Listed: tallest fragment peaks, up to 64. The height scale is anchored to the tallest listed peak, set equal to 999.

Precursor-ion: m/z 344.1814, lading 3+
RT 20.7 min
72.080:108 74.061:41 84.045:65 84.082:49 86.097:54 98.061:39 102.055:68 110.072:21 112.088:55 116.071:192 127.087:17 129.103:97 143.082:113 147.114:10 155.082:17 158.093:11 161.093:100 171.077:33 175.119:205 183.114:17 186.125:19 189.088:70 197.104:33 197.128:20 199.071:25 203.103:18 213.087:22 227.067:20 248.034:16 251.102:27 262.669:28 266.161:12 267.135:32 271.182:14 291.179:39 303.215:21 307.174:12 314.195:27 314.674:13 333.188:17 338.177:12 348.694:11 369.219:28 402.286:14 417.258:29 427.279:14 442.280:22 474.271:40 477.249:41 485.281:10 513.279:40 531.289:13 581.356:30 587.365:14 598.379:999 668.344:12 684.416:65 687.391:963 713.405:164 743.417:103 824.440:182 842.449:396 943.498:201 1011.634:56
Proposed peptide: STEDGPIRR (almost certain)
Error: +2.0 ppm
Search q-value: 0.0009
Source protein: 5,6-dihydroxyindole-2-carboxylic acid oxidase (TYRP1, P17643)
Neutral mass: 1029.522 Da
Residues the ladder does not order: P6-R8
Marked peaks: y1+ (175.119), y4++ (271.182), y5+ (598.379), y6+ (713.405), y7+ (842.449), y8+ (943.498), b2+ (189.088), y1-NH3+ (158.093), y2-NH3+ (314.195), y3-NH3+ (427.279), y4-NH3++ (262.669), y5-NH3+ (581.356), y5-NH3++ (291.179), y6-NH3++ (348.694), y7-H2O+ (824.440), b2-H2O+ (171.077), a2+ (161.093), p-H2O+++ (338.177), GP-CO internal (127.087), GP internal (155.082), imm(T) (74.061), imm(E-H2O) (84.045), imm(L/I) (86.097), imm(E) (102.055), imm(R-NH3) (112.088)

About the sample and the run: The biological material was derived from Homo sapiens. Conditions of this sample: extract: MHC class I immunoprecipitated peptides. The peptides were not produced by a protease digestion step. Acquired on orbitrap.